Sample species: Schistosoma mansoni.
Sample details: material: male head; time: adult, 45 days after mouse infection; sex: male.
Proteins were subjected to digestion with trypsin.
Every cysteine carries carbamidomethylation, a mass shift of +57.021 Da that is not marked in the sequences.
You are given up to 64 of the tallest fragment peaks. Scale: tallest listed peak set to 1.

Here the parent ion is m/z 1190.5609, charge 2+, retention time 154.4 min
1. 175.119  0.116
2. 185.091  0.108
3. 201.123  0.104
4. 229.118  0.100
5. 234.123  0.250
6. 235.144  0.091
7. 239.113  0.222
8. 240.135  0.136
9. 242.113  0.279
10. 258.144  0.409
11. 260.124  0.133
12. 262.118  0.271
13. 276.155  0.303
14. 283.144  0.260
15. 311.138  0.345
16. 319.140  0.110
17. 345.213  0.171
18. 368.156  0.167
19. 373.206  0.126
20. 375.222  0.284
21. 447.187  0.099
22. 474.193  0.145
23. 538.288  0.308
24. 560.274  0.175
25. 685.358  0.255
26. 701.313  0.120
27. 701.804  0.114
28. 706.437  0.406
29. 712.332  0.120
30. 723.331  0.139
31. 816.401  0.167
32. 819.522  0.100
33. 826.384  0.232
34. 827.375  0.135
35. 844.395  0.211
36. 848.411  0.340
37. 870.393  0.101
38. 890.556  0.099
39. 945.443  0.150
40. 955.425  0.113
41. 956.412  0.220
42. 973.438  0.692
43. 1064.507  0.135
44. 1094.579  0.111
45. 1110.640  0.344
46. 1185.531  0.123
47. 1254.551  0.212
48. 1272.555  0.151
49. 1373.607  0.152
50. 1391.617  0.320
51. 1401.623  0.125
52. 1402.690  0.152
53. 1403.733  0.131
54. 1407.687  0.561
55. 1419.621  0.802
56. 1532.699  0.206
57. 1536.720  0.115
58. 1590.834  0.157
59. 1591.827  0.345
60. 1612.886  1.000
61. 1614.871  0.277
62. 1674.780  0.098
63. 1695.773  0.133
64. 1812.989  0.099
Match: NFGSSITHEPDSFIYFYVEK 99%
Calculated monoisotopic mass: 2379.1059 Da; Share of listed intensity explained: 64%; Backbone bonds with an ion: 12 of 19; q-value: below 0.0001; From protein: Dynein light chain (A0A5K4F6V1); Measured neutral mass: 2379.107 Da; Residues whose order the peaks leave open: N1-F2, S4-H8, P10-D11, E19-K20
Peak assignments: 201.123 -> int(SI), 229.118 -> int(VE), 234.123 -> a2+, 239.113 -> int(TH), 258.144 -> y2-H2O+, 262.118 -> b2+, 276.155 -> y2+, 283.144 -> int(YF-CO), 311.138 -> int(YF), 319.140 -> b3+, 368.156 -> int(THE), 375.222 -> y3+, 447.187 -> int(PDSF), 538.288 -> y4+, 560.274 -> int(PDSFI), 685.358 -> y5+, 701.313 -> b13-H2O++, 701.804 -> b13-NH3++, 723.331 -> int(PDSFIY), 816.401 -> a8+, 826.384 -> b8-H2O+, 827.375 -> b8-NH3+, 844.395 -> b8+, 848.411 -> y6+, 945.443 -> a9+, 955.425 -> b9-H2O+, 956.412 -> b9-NH3+, 973.438 -> b9+, 1185.531 -> b11+, 1254.551 -> b12-H2O+, 1272.555 -> b12+, 1391.617 -> a13+, 1401.623 -> b13-H2O+, 1407.687 -> y11+, 1419.621 -> b13+, 1532.699 -> b14+, 1536.720 -> y12+, 1695.773 -> b15+